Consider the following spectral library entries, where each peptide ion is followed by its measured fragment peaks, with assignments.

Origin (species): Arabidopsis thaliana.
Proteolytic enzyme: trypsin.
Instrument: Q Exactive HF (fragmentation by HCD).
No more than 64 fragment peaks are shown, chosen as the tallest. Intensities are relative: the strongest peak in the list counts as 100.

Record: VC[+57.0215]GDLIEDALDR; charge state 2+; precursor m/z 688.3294
117.103 45
120.081 11
124.056 4
129.102 4
133.043 5 Imm-C(cam)
143.118 9
158.100 3
175.119 27 y1
185.165 11
203.121 6
213.087 4
213.160 5
215.140 4
218.059 8 int. C[+57.0215]G
226.119 11
232.111 26 a2
243.080 26
260.106 61 b2
286.140 5 int. GDL
290.146 7 y2
301.954 5
303.213 5
312.177 3
317.127 8 b3
333.086 44 int. C[+57.0215]GD
385.207 3
399.114 3
399.224 3 int. GDLI
403.231 7 y3
418.175 11
432.155 23 b4
434.705 3
446.170 26 int. C[+57.0215]GDL
474.267 28 y4
500.218 6
517.244 13 a5
519.755 4
531.261 6
545.239 12 b5
559.255 9
565.749 4
589.296 23 y5
597.744 12
613.304 3
629.790 4 y11-H2O++
630.311 4
638.797 10 y11++
658.325 4 b6
700.323 5 y6-H2O
718.336 76 y6
721.369 4
831.421 59 y7
868.405 4
916.429 3
944.505 31 y8
979.523 4
1038.509 5
1059.532 16 y9
1116.554 100 y10
1130.490 3
1193.656 3
1194.458 4
1195.492 3
1276.588 9 y11
How sure: 99%

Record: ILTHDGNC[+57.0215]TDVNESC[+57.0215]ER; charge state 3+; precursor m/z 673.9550
131.543 6
175.120 7 y1
187.108 9
199.180 26 a2
212.723 6
227.176 24 b2
244.094 7 int. NE
249.097 9
267.109 29 y4-H2O++
285.017 6
298.177 7
302.098 51
306.002 8
323.125 6
345.703 7
380.195 10
430.017 7
464.193 13 y3
509.725 8
551.223 80 y4
564.244 33 b10++
624.565 6
680.268 31 y5
751.369 14 b7
777.275 10 y6-NH3
794.308 100 y6
805.282 11
893.378 32 y7
901.304 15
913.366 7
966.442 13
1008.399 36 y8
1109.461 11 y9
1127.487 30 b10
How sure: 99%